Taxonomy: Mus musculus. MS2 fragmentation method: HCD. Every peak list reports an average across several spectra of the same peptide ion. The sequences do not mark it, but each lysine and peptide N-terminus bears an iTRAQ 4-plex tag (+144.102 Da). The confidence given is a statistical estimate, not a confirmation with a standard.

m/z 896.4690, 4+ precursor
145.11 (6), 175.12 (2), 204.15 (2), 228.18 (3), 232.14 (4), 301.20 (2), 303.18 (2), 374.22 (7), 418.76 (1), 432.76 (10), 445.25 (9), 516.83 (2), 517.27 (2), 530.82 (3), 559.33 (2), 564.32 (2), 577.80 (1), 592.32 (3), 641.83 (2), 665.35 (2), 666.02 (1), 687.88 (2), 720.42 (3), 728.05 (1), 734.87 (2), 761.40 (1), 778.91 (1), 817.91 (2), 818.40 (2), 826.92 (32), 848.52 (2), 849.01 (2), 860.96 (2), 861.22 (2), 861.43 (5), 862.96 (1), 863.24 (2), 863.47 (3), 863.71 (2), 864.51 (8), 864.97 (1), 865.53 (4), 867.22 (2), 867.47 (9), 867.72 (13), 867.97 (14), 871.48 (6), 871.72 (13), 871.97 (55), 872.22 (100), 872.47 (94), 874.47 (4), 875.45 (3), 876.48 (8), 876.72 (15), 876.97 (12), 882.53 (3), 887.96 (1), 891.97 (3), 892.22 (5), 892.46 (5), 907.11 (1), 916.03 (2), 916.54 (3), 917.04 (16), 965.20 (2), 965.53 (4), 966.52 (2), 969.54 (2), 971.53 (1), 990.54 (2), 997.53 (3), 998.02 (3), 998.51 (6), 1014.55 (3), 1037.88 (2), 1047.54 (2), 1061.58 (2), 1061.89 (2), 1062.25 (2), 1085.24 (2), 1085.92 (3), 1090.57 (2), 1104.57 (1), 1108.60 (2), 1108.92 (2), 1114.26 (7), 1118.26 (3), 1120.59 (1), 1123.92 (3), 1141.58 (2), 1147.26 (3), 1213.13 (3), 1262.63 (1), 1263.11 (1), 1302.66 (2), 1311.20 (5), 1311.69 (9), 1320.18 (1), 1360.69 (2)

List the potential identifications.
  SAAAFKPVGSTSVKS[Phospho]PSWQRPNQAAPSTGR (prob. 95%)

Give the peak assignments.
872.22: prec-H3PO4(4+) M+1; 872.47: prec-H3PO4(4+) M+2; 871.97: prec-H3PO4(4+); 826.92: y15(2+); 917.04: b15-H3PO4(2+); 432.76: b6(2+); 1311.69: y24-H3PO4(2+) M+1; 445.25: b4; 864.51: b6; 374.22: b3; 998.51: y10; 145.11: cleaved tag; 892.46: prec-NH3(4+) M+1; 861.43: y16-H3PO4(2+); 892.22: prec-NH3(4+); 1311.20: y24-H3PO4(2+); 232.14: b1; 865.53: b6 M+1; 1213.13: y22-H3PO4(2+); 882.53: b14(2+); 891.97: prec-H2O(4+); 1014.55: b16(2+); 530.82: b8(2+); 592.32: b5; 997.53: y17-H3PO4(2+); 998.02: y17-H3PO4(2+) M+1; 687.88: b12-H2O(2+); 175.12: y1; 204.15: a1; 303.18: b2; 517.27: y5; 818.40: y15-NH3(2+); 734.87: y13(2+); 564.32: a5; 817.91: y15-H2O(2+); 559.33: b9(2+); 641.83: y12(2+); 1090.57: y19-H3PO4(2+); 1302.66: y23-H2O(2+); 907.11: y24(3+); 577.80: y11(2+)

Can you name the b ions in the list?
b1, b2, b3, b4, b5, b6, b8, b9, b14 and b16.

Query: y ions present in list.
y1, y5, y10, y11, y12, y13, y15 and y24.